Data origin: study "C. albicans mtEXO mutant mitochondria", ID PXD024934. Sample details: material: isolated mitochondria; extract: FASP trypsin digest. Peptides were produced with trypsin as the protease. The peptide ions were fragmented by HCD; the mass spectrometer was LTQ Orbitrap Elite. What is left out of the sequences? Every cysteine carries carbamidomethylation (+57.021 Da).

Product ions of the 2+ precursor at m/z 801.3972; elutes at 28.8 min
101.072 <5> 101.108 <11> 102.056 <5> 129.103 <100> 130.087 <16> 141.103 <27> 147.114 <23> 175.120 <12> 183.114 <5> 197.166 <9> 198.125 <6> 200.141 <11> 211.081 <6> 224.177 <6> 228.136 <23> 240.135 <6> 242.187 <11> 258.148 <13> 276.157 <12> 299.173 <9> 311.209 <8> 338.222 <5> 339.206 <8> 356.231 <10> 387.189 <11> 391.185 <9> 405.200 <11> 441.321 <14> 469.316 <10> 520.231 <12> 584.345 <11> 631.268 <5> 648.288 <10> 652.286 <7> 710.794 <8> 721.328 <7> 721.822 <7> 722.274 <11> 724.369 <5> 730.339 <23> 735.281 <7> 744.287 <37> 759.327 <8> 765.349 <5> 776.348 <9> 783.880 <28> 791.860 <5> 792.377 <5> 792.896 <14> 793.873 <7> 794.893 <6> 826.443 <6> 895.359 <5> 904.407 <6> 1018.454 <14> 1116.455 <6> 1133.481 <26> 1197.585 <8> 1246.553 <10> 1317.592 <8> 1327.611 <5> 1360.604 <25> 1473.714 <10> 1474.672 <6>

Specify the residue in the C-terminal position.
K, lysine.

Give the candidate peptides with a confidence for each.
KLNIDNQQQDEEK
ID confidence: 0.99
Could also be: nothing close

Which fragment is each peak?
y1 (147.114); y2 (276.157); y3 (405.200); y4 (520.231); y5 (648.288); y6 (776.348); y7 (904.407); y8 (1018.454); y9 (1133.481); y10 (1246.553); y11 (1360.604); b2 (242.187); b3 (356.231); b4 (469.316); b5 (584.345); b7 (826.443); b10 (1197.585); y1-H2O (129.103); y1-NH3 (130.087); y2-H2O (258.148); y3-H2O (387.189); y5-NH3 (631.268); y6-NH3 (759.327); y9-NH3 (1116.455); b2-H2O (224.177); b3-H2O (338.222); b3-NH3 (339.206); a1 (101.108); a4 (441.321); imm Q (101.072); imm E (102.056)

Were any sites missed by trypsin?
1 (after K1).

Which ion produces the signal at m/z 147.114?
The m/z 147.114 peak is y1, meaning the last residue (K), charge 1+.

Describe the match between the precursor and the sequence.
The error is +6.6 ppm, given a calculated m/z of 801.3919.